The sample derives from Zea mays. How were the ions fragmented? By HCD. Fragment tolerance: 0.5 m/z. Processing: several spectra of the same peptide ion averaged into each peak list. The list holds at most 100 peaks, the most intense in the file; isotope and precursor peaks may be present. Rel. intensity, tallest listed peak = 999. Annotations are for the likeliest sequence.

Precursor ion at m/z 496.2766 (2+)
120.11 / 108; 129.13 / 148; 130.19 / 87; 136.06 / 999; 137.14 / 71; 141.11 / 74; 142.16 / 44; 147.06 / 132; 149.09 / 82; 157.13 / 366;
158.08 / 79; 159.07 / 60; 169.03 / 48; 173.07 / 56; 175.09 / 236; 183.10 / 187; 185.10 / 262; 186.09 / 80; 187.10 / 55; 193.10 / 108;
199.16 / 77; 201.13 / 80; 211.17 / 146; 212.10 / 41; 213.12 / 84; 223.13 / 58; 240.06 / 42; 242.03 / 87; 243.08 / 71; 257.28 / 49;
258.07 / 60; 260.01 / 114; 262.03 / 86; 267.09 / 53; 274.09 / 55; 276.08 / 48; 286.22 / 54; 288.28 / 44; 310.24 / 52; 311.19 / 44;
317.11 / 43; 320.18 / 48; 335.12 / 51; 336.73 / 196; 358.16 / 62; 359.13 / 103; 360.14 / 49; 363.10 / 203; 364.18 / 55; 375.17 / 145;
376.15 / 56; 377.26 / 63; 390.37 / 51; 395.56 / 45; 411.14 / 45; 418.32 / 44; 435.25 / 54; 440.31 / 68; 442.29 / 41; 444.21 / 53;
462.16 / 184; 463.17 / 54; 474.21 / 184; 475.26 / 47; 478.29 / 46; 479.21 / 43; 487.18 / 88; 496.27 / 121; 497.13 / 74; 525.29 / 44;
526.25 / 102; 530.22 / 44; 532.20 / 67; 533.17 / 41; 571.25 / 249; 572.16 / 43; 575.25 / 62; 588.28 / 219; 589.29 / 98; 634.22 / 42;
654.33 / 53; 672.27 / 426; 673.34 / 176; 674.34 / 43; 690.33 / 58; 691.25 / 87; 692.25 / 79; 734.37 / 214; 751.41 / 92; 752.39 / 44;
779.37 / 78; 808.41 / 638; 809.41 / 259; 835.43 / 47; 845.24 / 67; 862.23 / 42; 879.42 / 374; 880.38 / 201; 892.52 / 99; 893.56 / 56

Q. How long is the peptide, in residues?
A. 9 residues in total.

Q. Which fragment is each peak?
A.
ion	m/z
a2 or y1-H2O	129.13
Imm-Y	136.06
y1	147.06
b2	157.13
y2	262.03
b3	320.18
y6^2	336.73
y3	363.10
y3+i	364.18
y4-H2O	444.21
y4	462.16
y4+i	463.17
p-H2O^2	487.18
b5	530.22
y5	575.25
y6-H2O	654.33
y6	672.27
y6+i	673.34
y7	835.43
y8	892.52
y8+i	893.56

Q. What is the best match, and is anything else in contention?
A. VGYPIVTDK (confident, 99%)

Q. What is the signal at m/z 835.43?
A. It is y7 at m/z 835.43: the last 7 residues (YPIVTDK), charge 1+.

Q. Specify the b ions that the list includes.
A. b2, b3 and b5.

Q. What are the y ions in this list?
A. y1, y2, y3, y4, y5, y6, y7 and y8.